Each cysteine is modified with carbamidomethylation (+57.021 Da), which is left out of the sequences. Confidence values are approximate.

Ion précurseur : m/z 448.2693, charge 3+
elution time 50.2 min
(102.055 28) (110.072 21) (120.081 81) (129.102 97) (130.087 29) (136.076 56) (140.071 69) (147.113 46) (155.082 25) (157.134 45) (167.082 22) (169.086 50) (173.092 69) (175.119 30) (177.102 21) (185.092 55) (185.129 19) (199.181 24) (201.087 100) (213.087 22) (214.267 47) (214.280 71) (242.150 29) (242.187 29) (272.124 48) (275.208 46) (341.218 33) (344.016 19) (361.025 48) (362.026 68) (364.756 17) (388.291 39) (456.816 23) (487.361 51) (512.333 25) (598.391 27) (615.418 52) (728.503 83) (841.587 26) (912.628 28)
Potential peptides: {"ETAEALLQVLKK": "high, 99%"}
PTMs: none
Molecular formula: C60H107N15O19
Matched intensity: 42%
Bonds covered: 8 of 11
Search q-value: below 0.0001
Organism: Homo sapiens
Neutral mass: 1341.786 Da
Marked peaks: {"y1": 147.113, "y2": 275.208, "y3": 388.291, "y4": 487.361, "y5": 615.418, "y6": 728.503, "y6++": 364.756, "y7": 841.587, "y8": 912.628, "y8++": 456.816, "y1-H2O": 129.102, "y1-NH3": 130.087, "y5-NH3": 598.391, "y9-H2O++": 512.333, "b2-H2O": 213.087, "a1": 102.055, "internal-AEA": 272.124, "internal-LQV": 341.218}

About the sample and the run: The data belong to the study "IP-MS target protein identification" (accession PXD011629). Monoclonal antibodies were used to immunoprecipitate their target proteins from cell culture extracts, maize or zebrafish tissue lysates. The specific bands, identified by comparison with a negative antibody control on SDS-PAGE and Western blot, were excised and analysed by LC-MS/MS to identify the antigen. Antibody cross-linked to CNBr-activated Sepharose 4B, pull-down from membrane or nuclear extracts; target band excised from Coomassie-stained SDS-PAGE, in-gel digested; LC-MS/MS on Q Exactive or LTQ Orbitrap Velos. The sample: material: SDS-PAGE gel band of immunoprecipitate; treatment: immunoprecipitation with monoclonal antibody; extract: antibody pull-down, in-gel digest. Proteolysis: trypsin. Spectra were acquired by HCD fragmentation.